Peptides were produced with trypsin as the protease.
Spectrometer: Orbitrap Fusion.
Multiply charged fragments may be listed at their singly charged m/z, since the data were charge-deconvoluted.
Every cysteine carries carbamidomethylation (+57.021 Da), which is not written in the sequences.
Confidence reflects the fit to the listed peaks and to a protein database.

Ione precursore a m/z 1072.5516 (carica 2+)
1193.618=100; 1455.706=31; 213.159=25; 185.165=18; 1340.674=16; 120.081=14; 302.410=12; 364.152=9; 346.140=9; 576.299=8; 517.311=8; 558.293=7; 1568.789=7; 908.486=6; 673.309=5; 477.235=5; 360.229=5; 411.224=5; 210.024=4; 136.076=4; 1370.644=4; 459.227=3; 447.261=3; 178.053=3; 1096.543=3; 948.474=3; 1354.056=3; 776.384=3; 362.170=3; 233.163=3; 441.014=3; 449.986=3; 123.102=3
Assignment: VIFSEIDFPSTYVETIQR
Confidence: very strong, 99%
Next best: n/a
Modifications: none
Formula: C99H150N22O31
Intensity explained: 83%
Backbone bonds with an ion: 10 of 17
Precursor neutral mass: 2143.089 Da
Residues the ladder does not order: V1-I2, S10-T11, Y12-E14, T15-R18
Annotation:
* 517.311 = y4
* 908.486 = y7
* 1096.543 = y9
* 1193.618 = y10
* 1340.674 = y11
* 1455.706 = y12
* 1568.789 = y13
* 213.159 = b2
* 360.229 = b3
* 447.261 = b4
* 576.299 = b5
* 776.384 = y13-NH3²⁺
* 558.293 = b5-H2O
* 185.165 = a2
* 346.140 = internal FSE-H2O
* 364.152 = internal FSE
* 477.235 = internal IFSE
* 120.081 = immonium F
* 136.076 = immonium Y